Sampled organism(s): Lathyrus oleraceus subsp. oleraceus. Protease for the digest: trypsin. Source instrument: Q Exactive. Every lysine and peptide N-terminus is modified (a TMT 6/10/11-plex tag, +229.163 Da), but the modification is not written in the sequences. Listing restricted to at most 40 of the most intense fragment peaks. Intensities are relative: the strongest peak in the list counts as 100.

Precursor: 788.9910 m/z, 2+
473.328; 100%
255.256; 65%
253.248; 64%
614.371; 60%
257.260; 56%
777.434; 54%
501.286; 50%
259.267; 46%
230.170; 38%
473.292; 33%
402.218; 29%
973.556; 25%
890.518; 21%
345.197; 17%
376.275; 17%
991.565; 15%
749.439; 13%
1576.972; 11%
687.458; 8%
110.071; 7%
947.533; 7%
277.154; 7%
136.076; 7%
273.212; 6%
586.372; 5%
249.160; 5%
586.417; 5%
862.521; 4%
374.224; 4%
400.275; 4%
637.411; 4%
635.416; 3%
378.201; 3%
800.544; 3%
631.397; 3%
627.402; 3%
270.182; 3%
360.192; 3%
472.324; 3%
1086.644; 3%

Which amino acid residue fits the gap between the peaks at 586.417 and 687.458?
The separation is 101.041, consistent with threonine (T) at residue mass 101.048.

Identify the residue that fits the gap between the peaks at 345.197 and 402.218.
It works out to 57.021, which fits glycine (G) (residue mass 57.021).

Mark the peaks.
y(1) +K = 376.275; y(2) +P = 473.328; y(3) +I = 586.417; y(4) +T = 687.458; y(5) +I = 800.544; b(1) +D = 345.197; b(2) +G = 402.218; b(3) +V = 501.286; b(4) +L = 614.371; b(5) +Y = 777.434; b(6) +I = 890.518; b(7) +T = 991.565; b(7)-H2O = 973.556; b(8)-H2O = 1086.644; a(2) = 374.224; a(3) = 473.292; a(4) = 586.372; a(5) = 749.439; a(6) = 862.521; prec = 1576.972; internal-LY-CO = 249.160; internal-GVL = 270.182; internal-LY = 277.154; internal-YIT-H2O = 360.192; internal-YIT = 378.201; imm. Y = 136.076; intact tag = 230.170

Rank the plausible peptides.
  DGVLYITIPK [confident, 99%]

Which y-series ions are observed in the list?
y1, y2, y3, y4 and y5.